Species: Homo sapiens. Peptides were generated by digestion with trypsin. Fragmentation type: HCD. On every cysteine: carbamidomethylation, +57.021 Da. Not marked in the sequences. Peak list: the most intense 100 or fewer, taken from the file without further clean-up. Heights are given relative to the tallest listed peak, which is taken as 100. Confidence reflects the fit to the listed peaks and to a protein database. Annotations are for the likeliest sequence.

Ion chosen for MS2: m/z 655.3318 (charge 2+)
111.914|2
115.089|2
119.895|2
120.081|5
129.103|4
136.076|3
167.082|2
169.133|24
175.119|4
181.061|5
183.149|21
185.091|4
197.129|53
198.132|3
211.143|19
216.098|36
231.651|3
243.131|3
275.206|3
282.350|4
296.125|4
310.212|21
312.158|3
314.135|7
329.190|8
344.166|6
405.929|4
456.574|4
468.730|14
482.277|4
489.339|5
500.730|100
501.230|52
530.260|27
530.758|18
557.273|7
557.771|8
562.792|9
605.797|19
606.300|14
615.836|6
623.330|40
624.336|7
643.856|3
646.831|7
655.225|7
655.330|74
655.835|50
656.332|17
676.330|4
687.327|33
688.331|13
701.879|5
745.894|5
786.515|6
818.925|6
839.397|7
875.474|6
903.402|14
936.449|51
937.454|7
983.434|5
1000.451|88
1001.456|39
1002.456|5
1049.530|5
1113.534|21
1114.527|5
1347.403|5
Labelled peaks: 175.119 [y1 +R] | 329.190 [y3 +PG] | 687.327 [y6 +PM(+15.99)N] | 344.166 [y6^2] | 903.402 [y8 +SE] | 1000.451 [y9 +P] | 500.730 [y9^2] | 1113.534 [y10 +L] | 557.273 [y10^2] | 605.797 [y11^2 +P] | 197.129 [b2 +VP] | 310.212 [b3 +L] | 623.330 [b6 +PSE] | 839.397 [y8-64] | 936.449 [y9-64] | 983.434 [y9-17] | 468.730 [y9-64^2] | 169.133 [a2] | 655.330 [p^2] | 167.082 [int(PS-18)] | 183.149 [int(PL-28)] | 185.091 [int(PS)] | 211.143 [int(PL)] | 296.125 [int(PSE-18)] | 314.135 [int(PSE)] | 198.132 [b2 M+1] | 501.230 [y9^2 M+1] | 557.771 [y10^2 M+1] | 606.300 [y11^2 M+1] | 624.336 [b6 M+1] | 655.835 [p^2 M+1] | 656.332 [p^2 M+2] | 688.331 [y6 M+1] | 937.454 [y9-64 M+1] | 1001.456 [y9 M+1] | 1002.456 [y9 M+2] | 1114.527 [y10 M+1]
First choice: VPLPSEPM(+15.99)NPGR (very strong)
Modified residues: oxidation on M8 | Theoretical neutral mass: 1308.6496 Da | Precursor error: -0.4 ppm | Matched intensity: 81% | Bonds covered: 7 of 11 | Protein: UBX domain-containing protein 11 (UBXN11, Q5T124) | Species: Homo sapiens | Measured neutral mass: 1308.649 Da